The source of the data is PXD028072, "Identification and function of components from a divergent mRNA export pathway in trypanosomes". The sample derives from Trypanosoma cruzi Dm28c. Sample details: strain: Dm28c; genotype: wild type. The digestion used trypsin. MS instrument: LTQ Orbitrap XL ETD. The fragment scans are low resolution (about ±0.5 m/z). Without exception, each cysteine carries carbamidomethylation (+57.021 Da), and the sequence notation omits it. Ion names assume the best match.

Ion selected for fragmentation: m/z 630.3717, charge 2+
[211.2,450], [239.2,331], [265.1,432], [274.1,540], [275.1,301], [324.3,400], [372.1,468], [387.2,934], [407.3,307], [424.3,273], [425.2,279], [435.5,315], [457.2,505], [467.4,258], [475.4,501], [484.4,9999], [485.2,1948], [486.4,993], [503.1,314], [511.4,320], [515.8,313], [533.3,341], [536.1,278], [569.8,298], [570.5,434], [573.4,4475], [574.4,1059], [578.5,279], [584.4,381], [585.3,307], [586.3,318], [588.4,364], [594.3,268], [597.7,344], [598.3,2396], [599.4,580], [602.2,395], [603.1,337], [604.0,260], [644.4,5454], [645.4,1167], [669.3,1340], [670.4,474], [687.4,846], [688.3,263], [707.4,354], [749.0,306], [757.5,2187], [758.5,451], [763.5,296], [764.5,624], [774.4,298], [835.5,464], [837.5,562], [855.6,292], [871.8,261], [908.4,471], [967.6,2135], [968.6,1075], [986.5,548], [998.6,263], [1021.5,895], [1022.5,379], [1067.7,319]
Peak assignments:
387.2 y3+
486.4 y4+
573.4 y5+
644.4 y6+
757.5 y7+
967.6 y9+
484.4 y9++
687.4 b6+
774.4 b7+
986.5 b9+
372.1 b3-H2O+
598.3 b5-H2O+
669.3 b6-H2O+
855.6 b8-H2O+
1067.7 b10-H2O+
265.1 a2+
574.4 y5+ isotope
599.4 b5-H2O+ isotope
645.4 y6+ isotope
670.4 b6-H2O+ isotope
688.3 b6+ isotope
758.5 y7+ isotope
Call: EYPLLASVLVR, 99%
Precursor mass error: +0.3 ppm
Share of listed intensity explained: 67%
Bonds covered: 7 of 10